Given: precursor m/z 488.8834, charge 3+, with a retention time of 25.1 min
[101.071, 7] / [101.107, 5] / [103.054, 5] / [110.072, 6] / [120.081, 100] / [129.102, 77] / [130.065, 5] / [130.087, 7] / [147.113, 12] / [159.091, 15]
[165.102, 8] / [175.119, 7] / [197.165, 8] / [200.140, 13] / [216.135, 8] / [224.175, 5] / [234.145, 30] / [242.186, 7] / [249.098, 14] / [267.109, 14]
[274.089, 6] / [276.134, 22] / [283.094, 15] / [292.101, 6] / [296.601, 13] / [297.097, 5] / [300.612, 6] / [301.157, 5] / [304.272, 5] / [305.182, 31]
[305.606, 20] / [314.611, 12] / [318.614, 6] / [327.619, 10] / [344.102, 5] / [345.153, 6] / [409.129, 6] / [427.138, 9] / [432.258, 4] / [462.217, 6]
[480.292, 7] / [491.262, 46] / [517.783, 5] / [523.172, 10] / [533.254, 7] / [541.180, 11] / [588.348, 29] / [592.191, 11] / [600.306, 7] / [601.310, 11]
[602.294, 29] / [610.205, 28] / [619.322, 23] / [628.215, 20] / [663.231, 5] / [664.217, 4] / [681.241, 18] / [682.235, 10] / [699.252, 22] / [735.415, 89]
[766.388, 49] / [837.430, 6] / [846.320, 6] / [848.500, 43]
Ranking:
#1 EHC[Carbamidomethyl]NSAFQWASK: confident, 99%
PTMs: carbamidomethylation on C3
Monoisotopic mass: 1463.6252 Da
Error: +2.2 ppm
Matched intensity: 67%
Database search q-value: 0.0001
From protein: Putative translation elongation factor 2 family protein (TGGT1_205470, A0A125YJ59)
Protein's organism: Toxoplasma gondii
Observed mass: 1463.628 Da
Stretches of unproven order: E1-H2
Interpreted peaks:
[101.071, 7] (imm. Q) / [101.107, 5] (imm. K) / [103.054, 5] (none) / [110.072, 6] (imm. H) / [120.081, 100] (imm. F) / [129.102, 77] (y1-H2O) / [130.065, 5] (none) / [130.087, 7] (y1-NH3) / [147.113, 12] (y1) / [159.091, 15] (imm. W)
[165.102, 8] (none) / [175.119, 7] (none) / [197.165, 8] (none) / [200.140, 13] (none) / [216.135, 8] (y2-H2O) / [224.175, 5] (none) / [234.145, 30] (y2) / [242.186, 7] (none) / [249.098, 14] (b2-H2O) / [267.109, 14] (b2)
[274.089, 6] (none) / [276.134, 22] (int(FQ)) / [283.094, 15] (none) / [292.101, 6] (none) / [296.601, 13] (none) / [297.097, 5] (none) / [300.612, 6] (none) / [301.157, 5] (y5-H2O²⁺) / [304.272, 5] (none) / [305.182, 31] (y3)
[305.606, 20] (b5-H2O²⁺) / [314.611, 12] (b5²⁺) / [318.614, 6] (none) / [327.619, 10] (none) / [344.102, 5] (none) / [345.153, 6] (int(WAS)) / [409.129, 6] (b3-H2O) / [427.138, 9] (b3) / [432.258, 4] (none) / [462.217, 6] (int(FQW))
[480.292, 7] (none) / [491.262, 46] (y4) / [517.783, 5] (none) / [523.172, 10] (b4-H2O) / [533.254, 7] (int(AFQW)) / [541.180, 11] (b4) / [588.348, 29] (none) / [592.191, 11] (none) / [600.306, 7] (none) / [601.310, 11] (y5-H2O)
[602.294, 29] (y5-NH3) / [610.205, 28] (b5-H2O) / [619.322, 23] (y5) / [628.215, 20] (b5) / [663.231, 5] (none) / [664.217, 4] (none) / [681.241, 18] (b6-H2O) / [682.235, 10] (none) / [699.252, 22] (b6) / [735.415, 89] (none)
[766.388, 49] (y6) / [837.430, 6] (y7) / [846.320, 6] (b7) / [848.500, 43] (none)
Probably mixed in: KLFVGGLSR, 2+, precursor 488.80. Ions: y1 175.12, b2 242.19, y4 432.26, y6 588.35, y7 735.42, y8 848.50

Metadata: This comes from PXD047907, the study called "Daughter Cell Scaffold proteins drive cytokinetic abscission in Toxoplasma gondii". The material is from Toxoplasma gondii GT1. Conditions of this sample: material: tachyzoites. The digesting enzyme was trypsin. Tandem mass spectra were obtained on Q Exactive.